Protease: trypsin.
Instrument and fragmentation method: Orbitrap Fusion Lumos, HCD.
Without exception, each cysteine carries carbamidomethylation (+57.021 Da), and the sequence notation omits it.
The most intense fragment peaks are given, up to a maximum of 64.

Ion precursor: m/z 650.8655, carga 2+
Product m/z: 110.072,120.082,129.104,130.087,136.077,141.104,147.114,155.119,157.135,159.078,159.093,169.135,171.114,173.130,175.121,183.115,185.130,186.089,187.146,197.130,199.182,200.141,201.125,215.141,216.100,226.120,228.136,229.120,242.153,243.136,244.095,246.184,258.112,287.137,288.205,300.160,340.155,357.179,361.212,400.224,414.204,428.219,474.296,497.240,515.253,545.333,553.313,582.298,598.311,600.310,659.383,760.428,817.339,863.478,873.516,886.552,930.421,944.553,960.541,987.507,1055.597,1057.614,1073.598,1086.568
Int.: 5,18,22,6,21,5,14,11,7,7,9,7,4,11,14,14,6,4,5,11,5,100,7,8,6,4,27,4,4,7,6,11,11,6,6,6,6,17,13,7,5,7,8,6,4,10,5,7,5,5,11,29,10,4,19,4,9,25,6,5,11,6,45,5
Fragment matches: [(147.114, "y1"), (246.184, "y2"), (361.212, "y3"), (474.296, "y4"), (545.333, "y5"), (659.383, "y6"), (760.428, "y7"), (873.516, "y8"), (944.553, "y9"), (1073.598, "y10"), (228.136, "b2"), (357.179, "b3"), (428.219, "b4"), (129.104, "y1-H2O"), (130.087, "y1-NH3"), (1055.597, "y10-H2O"), (340.155, "b3-NH3"), (200.141, "a2"), (400.224, "a4"), (157.135, "internal AL-CO"), (185.130, "internal AL"), (186.089, "internal NA"), (187.146, "internal LT-CO"), (197.130, "internal LT-H2O"), (201.125, "internal ID-CO"), (215.141, "internal LT"), (216.100, "internal TN"), (229.120, "internal ID"), (243.136, "internal IE"), (287.137, "internal TNA"), (300.160, "internal AID"), (414.204, "internal NAID")]
Rank 1: NIEALTNAIDVK
How sure: confident
Formula: C56H97N15O20
Precursor error: +10.0 ppm
Share of listed intensity explained: 66%
Backbone bonds with an ion: 10 of 11
Precursor neutral mass: 1299.716 Da
Residues the ladder does not order: N1-I2